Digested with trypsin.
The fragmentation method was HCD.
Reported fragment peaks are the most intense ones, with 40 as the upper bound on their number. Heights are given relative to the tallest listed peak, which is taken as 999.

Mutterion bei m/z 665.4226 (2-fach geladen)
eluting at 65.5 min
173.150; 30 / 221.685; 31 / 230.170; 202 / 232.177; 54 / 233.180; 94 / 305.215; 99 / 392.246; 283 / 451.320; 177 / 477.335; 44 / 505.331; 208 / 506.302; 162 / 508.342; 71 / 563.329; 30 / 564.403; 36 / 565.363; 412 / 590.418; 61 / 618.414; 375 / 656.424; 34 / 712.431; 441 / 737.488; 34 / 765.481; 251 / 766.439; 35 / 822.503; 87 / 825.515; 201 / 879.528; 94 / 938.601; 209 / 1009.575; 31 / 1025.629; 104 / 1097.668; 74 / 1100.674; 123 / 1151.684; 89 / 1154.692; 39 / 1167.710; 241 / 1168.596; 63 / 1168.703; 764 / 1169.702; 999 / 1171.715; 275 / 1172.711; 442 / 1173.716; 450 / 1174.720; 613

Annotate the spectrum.
whole tag (305.22), b1+ (392.25), y1+ (451.32), a2+ (477.34), b2+ (505.33), y2+ (508.34), y3+ (565.36), a3+ (590.42), b3+ (618.41), parent-H2O++ (656.42), y4+ (712.43), a4+ (737.49), b4+ (765.48), b5+ (822.50), y5+ (825.52), b6+ (879.53), y6+ (938.60)

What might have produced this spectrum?
1. (+304.21)-SLLFGGK(+304.21), almost certain